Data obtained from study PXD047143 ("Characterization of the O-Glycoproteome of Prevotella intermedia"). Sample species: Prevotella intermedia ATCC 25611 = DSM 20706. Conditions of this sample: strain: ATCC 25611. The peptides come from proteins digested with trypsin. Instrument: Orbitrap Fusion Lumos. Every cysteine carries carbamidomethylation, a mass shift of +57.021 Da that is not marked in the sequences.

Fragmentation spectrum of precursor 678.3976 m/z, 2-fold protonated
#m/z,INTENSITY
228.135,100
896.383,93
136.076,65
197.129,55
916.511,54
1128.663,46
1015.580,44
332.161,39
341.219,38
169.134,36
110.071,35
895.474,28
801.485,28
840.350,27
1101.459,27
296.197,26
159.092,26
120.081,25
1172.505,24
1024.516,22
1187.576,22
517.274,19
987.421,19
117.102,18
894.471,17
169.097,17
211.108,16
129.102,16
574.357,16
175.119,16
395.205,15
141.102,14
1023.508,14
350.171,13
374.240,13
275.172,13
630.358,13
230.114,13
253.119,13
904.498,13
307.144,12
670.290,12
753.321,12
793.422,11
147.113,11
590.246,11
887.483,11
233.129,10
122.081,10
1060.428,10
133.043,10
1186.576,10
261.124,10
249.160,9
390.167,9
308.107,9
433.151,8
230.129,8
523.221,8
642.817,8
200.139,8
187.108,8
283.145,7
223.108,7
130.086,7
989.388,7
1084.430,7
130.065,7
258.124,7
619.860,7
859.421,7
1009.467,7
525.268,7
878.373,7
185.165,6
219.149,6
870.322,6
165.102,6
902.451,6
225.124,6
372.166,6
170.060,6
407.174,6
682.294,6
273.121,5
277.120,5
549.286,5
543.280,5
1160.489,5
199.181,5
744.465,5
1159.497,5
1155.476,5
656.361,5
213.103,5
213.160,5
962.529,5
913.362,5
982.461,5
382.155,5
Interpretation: VQLVDGGITVVGAK
How sure: 0.99
Other possibilities: n/a
Modifications: none
Chemical formula: C60H106N16O19
Matched intensity: 27%
Explained peaks: 228.135 is b2, 916.511 is y10, 1128.663 is y12, 1015.580 is y11, 341.219 is b3, 801.485 is y9, 211.108 is b2-NH3, 129.102 is y1-H2O, 574.357 is y6, 374.240 is y4, 275.172 is y3, 147.113 is y1, 200.139 is a2, 130.086 is y1-NH3, 619.860 is y13-H2O²⁺, 744.465 is y8